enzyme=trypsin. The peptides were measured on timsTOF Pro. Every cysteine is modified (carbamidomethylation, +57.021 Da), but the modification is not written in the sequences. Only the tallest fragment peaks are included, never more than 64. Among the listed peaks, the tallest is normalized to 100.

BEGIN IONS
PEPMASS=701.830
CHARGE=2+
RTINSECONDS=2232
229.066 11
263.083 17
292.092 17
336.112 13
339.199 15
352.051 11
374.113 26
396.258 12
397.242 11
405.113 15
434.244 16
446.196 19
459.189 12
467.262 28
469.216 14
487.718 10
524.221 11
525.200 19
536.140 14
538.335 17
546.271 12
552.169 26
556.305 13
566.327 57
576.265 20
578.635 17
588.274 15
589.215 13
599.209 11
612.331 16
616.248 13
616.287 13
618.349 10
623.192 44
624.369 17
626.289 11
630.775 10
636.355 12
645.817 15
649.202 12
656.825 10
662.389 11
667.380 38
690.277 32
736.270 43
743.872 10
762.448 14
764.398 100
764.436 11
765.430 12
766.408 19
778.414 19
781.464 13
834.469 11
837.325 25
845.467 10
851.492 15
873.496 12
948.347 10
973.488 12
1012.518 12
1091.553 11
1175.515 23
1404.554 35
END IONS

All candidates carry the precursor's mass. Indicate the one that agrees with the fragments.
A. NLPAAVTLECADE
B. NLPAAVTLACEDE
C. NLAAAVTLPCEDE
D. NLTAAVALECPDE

Option B, NLPAAVTLACEDE. How many b and y ions does each candidate match? 8 for A, 10 for B, 5 for C and 3 for D.

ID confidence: secure, 99%
Fragment annotation:
* 566.33 = b6
* 623.19 = y5
* 736.27 = y6
* 667.38 = b7
* 467.26 = b5
* 374.11 = y3-H2O
* 552.17 = y4
* 837.33 = y7
* 1175.52 = y11
* 263.08 = y2
* 538.34 = a6
* 851.49 = b9
* 339.20 = internal PAAV
* 762.45 = b8-H2O
* 834.47 = b9-NH3